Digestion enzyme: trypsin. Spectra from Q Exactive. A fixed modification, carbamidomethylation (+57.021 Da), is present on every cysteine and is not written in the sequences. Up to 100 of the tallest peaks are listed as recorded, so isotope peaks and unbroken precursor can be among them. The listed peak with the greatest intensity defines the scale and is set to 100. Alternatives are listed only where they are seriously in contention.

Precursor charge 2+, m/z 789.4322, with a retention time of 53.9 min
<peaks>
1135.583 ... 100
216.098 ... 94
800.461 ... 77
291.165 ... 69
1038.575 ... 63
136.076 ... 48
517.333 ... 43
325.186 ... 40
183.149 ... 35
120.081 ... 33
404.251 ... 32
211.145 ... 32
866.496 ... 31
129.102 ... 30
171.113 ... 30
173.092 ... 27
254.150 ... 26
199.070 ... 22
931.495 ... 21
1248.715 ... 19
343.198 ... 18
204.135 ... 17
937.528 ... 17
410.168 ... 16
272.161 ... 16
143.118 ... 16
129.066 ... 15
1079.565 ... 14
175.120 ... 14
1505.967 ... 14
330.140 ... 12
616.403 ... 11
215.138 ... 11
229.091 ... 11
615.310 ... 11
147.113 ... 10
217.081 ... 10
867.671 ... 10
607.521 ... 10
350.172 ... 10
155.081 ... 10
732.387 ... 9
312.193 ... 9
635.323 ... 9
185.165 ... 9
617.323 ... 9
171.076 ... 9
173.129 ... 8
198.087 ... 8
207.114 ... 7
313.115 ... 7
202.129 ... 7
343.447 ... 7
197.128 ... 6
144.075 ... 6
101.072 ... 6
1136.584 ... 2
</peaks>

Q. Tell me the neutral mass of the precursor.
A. It comes to 1576.850 Da, via (m/z − 1.00728) × 2.

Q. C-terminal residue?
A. K, lysine.

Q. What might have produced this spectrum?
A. TNNPITASYVLISGK
Confidence: very high

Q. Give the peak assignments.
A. [(129.102, "y1-H2O"), (136.076, "imm Y"), (147.113, "y1"), (155.081, "TA-H2O internal"), (173.092, "TA internal"), (183.149, "PI-CO internal"), (197.128, "IT-H2O internal"), (198.087, "b2-H2O"), (199.070, "b2-NH3"), (204.135, "y2"), (211.145, "PI internal"), (215.138, "IT internal"), (216.098, "b2"), (229.091, "NN internal"), (291.165, "y3"), (312.193, "PIT internal"), (313.115, "b3-NH3"), (325.186, "NPI internal"), (330.140, "b3"), (350.172, "SYV internal"), (404.251, "y4"), (410.168, "b4-NH3"), (517.333, "y5"), (616.403, "y6"), (866.496, "y8"), (937.528, "y9"), (1038.575, "y10"), (1248.715, "y12")]

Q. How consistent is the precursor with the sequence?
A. Calculated m/z 789.4303 implies an error of +2.4 ppm.

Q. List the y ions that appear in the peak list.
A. y1, y2, y3, y4, y5, y6, y8, y9, y10 and y12.